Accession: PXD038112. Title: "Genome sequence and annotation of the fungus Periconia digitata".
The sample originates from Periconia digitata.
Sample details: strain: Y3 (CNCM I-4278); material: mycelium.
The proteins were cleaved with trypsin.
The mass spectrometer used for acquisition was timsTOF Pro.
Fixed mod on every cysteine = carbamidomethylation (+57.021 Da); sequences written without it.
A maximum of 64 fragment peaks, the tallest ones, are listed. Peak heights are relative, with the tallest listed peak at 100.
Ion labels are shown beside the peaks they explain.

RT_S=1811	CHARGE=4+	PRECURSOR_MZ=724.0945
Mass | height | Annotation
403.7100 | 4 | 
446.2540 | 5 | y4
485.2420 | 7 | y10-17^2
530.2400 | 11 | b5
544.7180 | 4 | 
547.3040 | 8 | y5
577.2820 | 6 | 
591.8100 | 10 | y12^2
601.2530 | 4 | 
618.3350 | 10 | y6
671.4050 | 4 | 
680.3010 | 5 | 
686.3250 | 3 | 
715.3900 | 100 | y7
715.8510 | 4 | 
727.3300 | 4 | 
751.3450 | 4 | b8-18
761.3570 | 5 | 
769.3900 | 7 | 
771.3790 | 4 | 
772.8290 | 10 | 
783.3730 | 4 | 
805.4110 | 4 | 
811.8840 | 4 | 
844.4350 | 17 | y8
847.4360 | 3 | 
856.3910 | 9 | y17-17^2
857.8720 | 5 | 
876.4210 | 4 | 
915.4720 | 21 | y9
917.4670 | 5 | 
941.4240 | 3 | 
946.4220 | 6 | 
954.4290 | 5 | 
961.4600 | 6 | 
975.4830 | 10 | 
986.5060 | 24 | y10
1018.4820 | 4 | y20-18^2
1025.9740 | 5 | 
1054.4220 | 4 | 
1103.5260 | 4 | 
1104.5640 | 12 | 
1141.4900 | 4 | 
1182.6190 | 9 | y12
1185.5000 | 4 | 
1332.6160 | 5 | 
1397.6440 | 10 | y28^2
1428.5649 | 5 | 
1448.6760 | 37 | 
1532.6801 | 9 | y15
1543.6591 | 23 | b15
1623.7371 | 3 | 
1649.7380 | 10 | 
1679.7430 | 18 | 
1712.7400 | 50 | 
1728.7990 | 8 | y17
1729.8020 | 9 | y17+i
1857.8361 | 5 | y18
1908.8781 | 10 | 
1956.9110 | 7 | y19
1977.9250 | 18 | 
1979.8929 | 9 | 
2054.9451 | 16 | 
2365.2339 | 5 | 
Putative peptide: VEETAPAAAPVEPVEPAPVAAEPATEAVK, carrying an iron(III) ion in place of three protons (+52.911 Da) at an undetermined site 0.90
Neutral mass: 2892.349 Da